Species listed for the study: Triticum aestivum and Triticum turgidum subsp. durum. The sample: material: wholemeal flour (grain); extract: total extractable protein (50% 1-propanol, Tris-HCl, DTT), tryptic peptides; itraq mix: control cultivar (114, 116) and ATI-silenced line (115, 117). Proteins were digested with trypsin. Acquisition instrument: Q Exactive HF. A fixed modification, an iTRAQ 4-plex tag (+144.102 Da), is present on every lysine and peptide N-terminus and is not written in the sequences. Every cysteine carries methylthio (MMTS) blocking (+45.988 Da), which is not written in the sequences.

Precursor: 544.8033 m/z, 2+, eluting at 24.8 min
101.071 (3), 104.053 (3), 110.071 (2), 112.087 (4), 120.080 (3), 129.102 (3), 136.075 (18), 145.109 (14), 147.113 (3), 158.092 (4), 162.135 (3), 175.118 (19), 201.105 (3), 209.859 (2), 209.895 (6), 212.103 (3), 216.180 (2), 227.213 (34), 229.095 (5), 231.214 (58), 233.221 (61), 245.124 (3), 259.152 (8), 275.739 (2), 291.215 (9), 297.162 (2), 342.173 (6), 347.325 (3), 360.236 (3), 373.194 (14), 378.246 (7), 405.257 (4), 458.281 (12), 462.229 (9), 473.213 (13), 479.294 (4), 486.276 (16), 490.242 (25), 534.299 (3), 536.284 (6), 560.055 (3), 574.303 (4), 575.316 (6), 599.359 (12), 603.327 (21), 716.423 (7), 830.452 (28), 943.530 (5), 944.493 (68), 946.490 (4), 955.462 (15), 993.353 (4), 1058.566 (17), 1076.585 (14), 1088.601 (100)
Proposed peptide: NNIIPMSR [0.98]
Mods: only the fixed ones
Theoretical neutral mass: 1087.5930 Da
Bond coverage: 5 of 7
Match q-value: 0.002
Order not fixed by the main ion series: P5-S7
Peak identities: 104.053: imm M, 112.087: imm R-17, 145.109: whole tag, 158.092: y1-17, 175.118: y1, 245.124: y2-17, 259.152: b1, 373.194: b2, 458.281: a3, 473.213: y4-17, 486.276: b3, 490.242: y4, 536.284: precursor-17(2+), 599.359: b4, 603.327: y5, 830.452: y7, 1088.601: precursor